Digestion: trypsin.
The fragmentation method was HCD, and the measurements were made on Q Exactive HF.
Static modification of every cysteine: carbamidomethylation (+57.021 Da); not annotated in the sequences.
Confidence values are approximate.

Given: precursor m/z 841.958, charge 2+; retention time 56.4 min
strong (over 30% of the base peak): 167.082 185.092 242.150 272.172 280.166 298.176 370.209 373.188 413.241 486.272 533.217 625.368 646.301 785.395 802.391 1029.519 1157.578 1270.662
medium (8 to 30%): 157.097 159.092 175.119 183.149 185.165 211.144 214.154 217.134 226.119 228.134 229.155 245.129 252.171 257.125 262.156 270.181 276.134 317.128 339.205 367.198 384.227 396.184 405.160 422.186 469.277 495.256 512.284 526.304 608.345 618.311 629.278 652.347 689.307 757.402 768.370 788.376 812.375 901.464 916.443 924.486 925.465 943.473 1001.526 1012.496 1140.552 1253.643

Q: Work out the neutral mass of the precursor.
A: In daltons, 1681.901, from (m/z − 1.00728) × 2.

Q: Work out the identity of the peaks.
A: 229.16: y2 +IP, 413.24: y4 +PS, 242.15: b2 +IQ, 370.21: b3 +Q, 469.28: b4 +V, 526.30: b5 +G, 625.37: b6 +V, 785.40: b7 +C, 1029.52: b9 +PF, 1157.58: b10 +Q, 1270.66: b11 +I, 211.14: y2-H2O, 298.18: y3-H2O, 608.35: b6-NH3, 768.37: b7-NH3, 1012.50: b9-NH3, 1140.55: b10-NH3, 1253.64: b11-NH3, 214.15: a2, 757.40: a7, 1001.53: a9, 317.13: GVC internal, 339.21: QIP internal, 373.19: PFQ internal, 384.23: QVGV internal, 405.16: CPF internal, 486.27: PFQI internal, 533.22: CPFQ internal

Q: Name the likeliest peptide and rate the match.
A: IQQVGVCPFQIPSIP
P(correct): 99%

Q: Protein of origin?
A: 2S seed storage protein 4 (AT2S4, P15460), residues 149 to 163; number of other genes with the same peptide: 1.

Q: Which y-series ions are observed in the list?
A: y2 and y4.

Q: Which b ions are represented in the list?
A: b2, b3, b4, b5, b6, b7, b9, b10 and b11.

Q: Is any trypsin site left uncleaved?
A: Zero missed sites.